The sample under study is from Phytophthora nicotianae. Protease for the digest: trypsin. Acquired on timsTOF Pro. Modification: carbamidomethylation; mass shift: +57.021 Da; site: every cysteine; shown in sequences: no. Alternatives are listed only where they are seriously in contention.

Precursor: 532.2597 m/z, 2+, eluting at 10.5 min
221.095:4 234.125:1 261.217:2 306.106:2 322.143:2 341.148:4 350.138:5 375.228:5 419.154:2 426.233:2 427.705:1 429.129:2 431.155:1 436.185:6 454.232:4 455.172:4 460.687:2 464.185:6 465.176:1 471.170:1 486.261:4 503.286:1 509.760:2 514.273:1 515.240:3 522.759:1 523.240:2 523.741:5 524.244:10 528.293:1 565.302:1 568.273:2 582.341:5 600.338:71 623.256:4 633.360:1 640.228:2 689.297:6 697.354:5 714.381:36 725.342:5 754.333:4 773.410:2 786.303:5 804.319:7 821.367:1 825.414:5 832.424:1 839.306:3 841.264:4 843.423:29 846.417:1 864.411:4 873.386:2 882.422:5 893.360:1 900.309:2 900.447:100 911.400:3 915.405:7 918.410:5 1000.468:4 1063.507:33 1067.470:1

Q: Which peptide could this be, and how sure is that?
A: YGENPQDLK, 0.99

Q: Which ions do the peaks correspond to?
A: 375.228 is y3 +DLK, 503.286 is y4 +Q, 600.338 is y5 +P, 714.381 is y6 +N, 843.423 is y7 +E, 900.447 is y8 +G, 221.095 is b2 +YG, 350.138 is b3 +E, 464.185 is b4 +N, 689.297 is b6 +PQ, 804.319 is b7 +D, 486.261 is y4-NH3, 697.354 is y6-NH3, 825.414 is y7-H2O, 882.422 is y8-H2O, 786.303 is b7-H2O, 322.143 is a3, 436.185 is a4, 523.741 is precursor-NH3^2, 1063.507 is precursor, 341.148 is int(ENP), 454.232 is int(PQDL)

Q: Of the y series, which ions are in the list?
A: y3, y4, y5, y6, y7 and y8.

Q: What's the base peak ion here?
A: The peak at m/z 900.447 comes from y8, that is, the last 8 residues (GENPQDLK), charge 1+.

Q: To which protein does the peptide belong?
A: Purple acid phosphatase (AM587_10017774, A0A0W8BZI5), residues 204 to 212 (not unique: other genes encoding it, 3).